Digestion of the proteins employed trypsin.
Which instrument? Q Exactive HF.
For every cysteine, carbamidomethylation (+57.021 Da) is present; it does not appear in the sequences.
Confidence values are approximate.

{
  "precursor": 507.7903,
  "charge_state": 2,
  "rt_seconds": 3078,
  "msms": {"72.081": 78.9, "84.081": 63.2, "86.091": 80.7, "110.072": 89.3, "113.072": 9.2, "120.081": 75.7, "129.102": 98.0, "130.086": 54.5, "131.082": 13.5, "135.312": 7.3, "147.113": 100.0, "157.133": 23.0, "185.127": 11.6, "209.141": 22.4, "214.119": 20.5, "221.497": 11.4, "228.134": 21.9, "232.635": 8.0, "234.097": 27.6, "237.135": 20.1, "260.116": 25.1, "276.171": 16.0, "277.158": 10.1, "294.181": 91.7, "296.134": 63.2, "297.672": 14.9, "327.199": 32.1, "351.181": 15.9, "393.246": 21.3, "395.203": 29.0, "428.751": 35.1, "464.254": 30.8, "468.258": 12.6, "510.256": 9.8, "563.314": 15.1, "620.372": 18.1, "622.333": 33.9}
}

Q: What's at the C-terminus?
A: That is lysine (K).

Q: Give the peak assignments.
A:
- V immonium, 72.081
- K-NH3 immonium, 84.081
- H immonium, 110.072
- F immonium, 120.081
- y1-H2O, 129.102
- y1-NH3, 130.086
- a2, 131.082
- y1, 147.113
- int HV-CO, 209.141
- int VN, 214.119
- int NI, 228.134
- int HV, 237.135
- y2-H2O, 276.171
- y2-NH3, 277.158
- y2, 294.181
- b3, 296.134
- int VNI, 327.199
- y3, 393.246
- b4, 395.203
- y7++, 428.751
- y5, 620.372
- b6, 622.333

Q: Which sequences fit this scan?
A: GTHVNIVFK
Confidence in the match: 99%